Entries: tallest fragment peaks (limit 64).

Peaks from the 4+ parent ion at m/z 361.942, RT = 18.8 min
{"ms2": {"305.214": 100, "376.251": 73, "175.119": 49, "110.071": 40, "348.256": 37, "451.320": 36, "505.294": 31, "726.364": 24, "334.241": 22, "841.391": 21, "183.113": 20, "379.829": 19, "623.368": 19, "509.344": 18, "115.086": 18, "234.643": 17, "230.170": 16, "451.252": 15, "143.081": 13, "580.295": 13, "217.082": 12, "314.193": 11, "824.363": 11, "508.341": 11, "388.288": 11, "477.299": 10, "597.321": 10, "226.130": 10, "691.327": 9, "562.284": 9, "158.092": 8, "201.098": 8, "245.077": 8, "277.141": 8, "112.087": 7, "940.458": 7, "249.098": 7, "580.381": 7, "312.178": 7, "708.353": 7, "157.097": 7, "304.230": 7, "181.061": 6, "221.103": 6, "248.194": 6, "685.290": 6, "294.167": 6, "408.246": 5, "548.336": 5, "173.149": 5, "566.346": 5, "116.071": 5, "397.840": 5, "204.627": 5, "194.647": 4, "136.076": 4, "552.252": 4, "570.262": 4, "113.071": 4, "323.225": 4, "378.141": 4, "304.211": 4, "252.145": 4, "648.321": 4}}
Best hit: (+304.21)-AEVDEEHRR
Assignment confidence: almost certain
Modifications: a TMTpro tag on the N-terminus | Calculated monoisotopic mass: 1443.7391 Da | Explained intensity: 59% | Backbone bonds with an ion: 7 of 8 | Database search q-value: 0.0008 | Protein: Biogenesis of lysosome-related organelles complex 1 subunit 5 (Bloc1s5, Q8R015) | Protein's organism: Mus musculus | Neutral mass: 1443.739 Da
Identified fragments:
110.071  imm H
112.087  imm R-NH3
158.092  y1-NH3
175.119  y1
217.082  internal DE-CO
226.130  y3-NH3++
234.643  y3++
245.077  internal DE
294.167  internal HR
305.214  intact tag
314.193  y2-NH3
348.256  a1
376.251  b1
451.252  y3-NH3
477.299  a2
505.294  b2
552.252  internal EEHR
580.295  y4-NH3
597.321  y4
708.353  y5-H2O
726.364  y5
824.363  y6-NH3
841.391  y6
940.458  y7

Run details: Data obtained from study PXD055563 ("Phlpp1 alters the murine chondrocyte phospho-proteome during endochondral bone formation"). The sample was prepared from Mus musculus. Sample details: material: chondrocytes; extract: total protein (unenriched); fraction: 04. Digest: trypsin. Which instrument? Orbitrap Fusion Lumos.